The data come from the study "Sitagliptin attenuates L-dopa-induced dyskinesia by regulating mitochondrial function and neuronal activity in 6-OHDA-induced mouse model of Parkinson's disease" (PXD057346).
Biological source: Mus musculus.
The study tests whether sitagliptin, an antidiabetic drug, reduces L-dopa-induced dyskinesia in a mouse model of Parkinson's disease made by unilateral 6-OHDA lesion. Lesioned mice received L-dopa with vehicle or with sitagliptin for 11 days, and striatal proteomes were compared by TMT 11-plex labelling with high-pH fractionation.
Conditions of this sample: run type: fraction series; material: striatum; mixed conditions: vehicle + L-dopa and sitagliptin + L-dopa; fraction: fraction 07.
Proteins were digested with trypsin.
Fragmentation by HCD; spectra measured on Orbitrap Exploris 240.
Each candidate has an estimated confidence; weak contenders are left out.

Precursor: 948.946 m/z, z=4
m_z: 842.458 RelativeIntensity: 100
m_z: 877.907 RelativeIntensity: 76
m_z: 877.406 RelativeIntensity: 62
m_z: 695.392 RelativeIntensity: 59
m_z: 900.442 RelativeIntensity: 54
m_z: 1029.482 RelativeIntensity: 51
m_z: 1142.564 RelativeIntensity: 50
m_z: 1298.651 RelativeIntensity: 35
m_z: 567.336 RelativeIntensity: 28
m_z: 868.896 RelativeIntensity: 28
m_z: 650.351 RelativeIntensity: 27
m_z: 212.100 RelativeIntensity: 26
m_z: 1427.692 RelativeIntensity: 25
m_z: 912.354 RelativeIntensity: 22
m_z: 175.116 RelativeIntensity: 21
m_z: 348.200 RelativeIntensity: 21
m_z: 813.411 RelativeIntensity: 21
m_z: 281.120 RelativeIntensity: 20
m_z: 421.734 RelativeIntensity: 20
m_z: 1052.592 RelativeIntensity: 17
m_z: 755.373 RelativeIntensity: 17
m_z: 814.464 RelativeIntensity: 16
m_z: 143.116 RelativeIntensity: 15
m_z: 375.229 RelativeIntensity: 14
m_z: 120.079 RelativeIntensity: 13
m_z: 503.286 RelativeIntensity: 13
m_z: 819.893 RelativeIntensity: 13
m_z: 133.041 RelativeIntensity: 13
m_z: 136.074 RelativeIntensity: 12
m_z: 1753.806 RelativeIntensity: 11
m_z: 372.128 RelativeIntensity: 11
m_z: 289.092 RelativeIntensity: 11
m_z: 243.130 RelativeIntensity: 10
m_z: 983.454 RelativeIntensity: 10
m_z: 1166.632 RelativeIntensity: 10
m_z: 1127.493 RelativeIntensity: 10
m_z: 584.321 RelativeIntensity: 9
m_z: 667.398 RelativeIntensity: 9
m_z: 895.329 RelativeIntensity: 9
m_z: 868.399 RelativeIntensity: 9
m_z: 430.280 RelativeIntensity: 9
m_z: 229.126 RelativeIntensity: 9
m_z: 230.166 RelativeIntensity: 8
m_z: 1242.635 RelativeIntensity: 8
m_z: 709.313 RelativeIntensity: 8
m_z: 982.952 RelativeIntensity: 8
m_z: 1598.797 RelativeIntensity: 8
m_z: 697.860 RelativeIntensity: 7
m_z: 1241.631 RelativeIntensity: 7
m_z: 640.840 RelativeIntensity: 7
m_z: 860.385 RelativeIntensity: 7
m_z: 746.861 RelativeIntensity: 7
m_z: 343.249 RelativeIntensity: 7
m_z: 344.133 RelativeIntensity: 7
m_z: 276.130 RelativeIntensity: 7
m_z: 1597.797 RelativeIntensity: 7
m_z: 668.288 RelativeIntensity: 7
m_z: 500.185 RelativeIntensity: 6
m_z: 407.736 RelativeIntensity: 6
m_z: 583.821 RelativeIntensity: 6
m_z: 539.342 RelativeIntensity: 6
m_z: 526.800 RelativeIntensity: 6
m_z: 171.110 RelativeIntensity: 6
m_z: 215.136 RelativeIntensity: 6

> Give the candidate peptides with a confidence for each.
[TMT6plex]-ISHQFPLNNNDEDPNC[Carbamidomethyl]AGIEGVLESYFQSLR [almost certain, 99%]

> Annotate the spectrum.
120.079 is Imm-F | 133.041 is Imm-C(cam) | 136.074 is Imm-Y | 143.116 is int(GI-CO) | 171.110 is int(GI) | 175.116 is y1 | 212.100 is int(PN) | 215.136 is int(IE-CO) | 230.166 is intact tag | 243.130 is int(IE) | 276.130 is int(QF) | 289.092 is int(C[Carbamidomethyl]AG) | 343.249 is b1 | 348.200 is b4++ | 372.128 is int(PNC[Carbamidomethyl]) | 375.229 is y3 | 421.734 is b5++ | 430.280 is b2 | 500.185 is int(PNC[Carbamidomethyl]AG) | 503.286 is y4 | 526.800 is b7++ | 539.342 is a3 | 567.336 is b3 | 583.821 is b8++ | 640.840 is b9++ | 650.351 is y5 | 667.398 is a4 | 668.288 is int(PLNNND) | 695.392 is b4 | 697.860 is b10++ | 746.861 is b11-NH3++ | 755.373 is b11++ | 813.411 is y6 | 814.464 is a5 | 819.893 is b12++ | 842.458 is b5 | 868.399 is b13-H2O++ | 868.896 is b13-NH3++ | 877.406 is b13++ | 877.907 is b13++ M+1 | 900.442 is y7 | 982.952 is b15++ | 983.454 is b15++ M+1 | 1029.482 is y8 | 1052.592 is b7 | 1142.564 is y9 | 1166.632 is b8 | 1241.631 is y10 | 1242.635 is y10 M+1 | 1298.651 is y11 | 1427.692 is y12 | 1597.797 is y14 | 1598.797 is y14 M+1 | 1753.806 is b13

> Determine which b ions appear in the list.
b1, b2, b3, b4, b5, b7, b8, b9, b10, b11, b12, b13 and b15.

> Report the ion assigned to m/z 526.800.
m/z 526.800 represents b7++, namely the first 7 residues (ISHQFPL), charge 2+.

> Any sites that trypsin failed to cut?
Zero.